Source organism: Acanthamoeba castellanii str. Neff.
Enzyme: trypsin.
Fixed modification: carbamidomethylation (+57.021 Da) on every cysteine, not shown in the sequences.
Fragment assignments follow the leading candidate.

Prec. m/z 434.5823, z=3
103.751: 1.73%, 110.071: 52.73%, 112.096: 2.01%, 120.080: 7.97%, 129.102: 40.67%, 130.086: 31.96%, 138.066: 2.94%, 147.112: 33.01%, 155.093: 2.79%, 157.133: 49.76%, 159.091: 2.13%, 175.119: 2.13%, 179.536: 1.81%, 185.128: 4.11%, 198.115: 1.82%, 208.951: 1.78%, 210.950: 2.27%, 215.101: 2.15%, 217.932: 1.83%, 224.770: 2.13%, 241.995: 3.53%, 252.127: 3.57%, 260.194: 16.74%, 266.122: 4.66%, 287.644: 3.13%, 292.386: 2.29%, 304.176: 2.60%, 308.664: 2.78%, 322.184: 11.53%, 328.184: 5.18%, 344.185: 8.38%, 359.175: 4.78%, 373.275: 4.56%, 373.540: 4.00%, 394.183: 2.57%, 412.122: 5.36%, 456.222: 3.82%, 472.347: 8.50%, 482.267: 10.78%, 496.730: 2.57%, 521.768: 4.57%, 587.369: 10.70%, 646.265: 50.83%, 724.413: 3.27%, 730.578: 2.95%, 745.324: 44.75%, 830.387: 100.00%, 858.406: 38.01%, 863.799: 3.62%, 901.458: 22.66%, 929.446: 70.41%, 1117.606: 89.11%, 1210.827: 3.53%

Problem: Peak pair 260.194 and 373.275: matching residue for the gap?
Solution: The distance between the peaks is 113.081, which fits the residue mass of leucine or isoleucine (L/I), 113.084.

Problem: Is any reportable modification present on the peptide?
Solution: No, nothing to report.

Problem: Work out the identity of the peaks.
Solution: 110.071 (immonium H), 129.102 (y1-H2O), 130.086 (y1-NH3), 147.112 (y1), 157.133 (a2), 185.128 (b2), 215.101 (internal DV), 260.194 (y2), 266.122 (internal HQ), 304.176 (b3-H2O), 322.184 (b3), 328.184 (internal DVL), 373.275 (y3), 456.222 (b8-H2O 2+), 472.347 (y4), 482.267 (y8-NH3 2+), 521.768 (b9 2+), 587.369 (y5), 830.387 (b7), 901.458 (a8), 929.446 (b8), 1117.606 (y9)

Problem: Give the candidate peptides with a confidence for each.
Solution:
#1 ALHQQHDVLLK - 0.99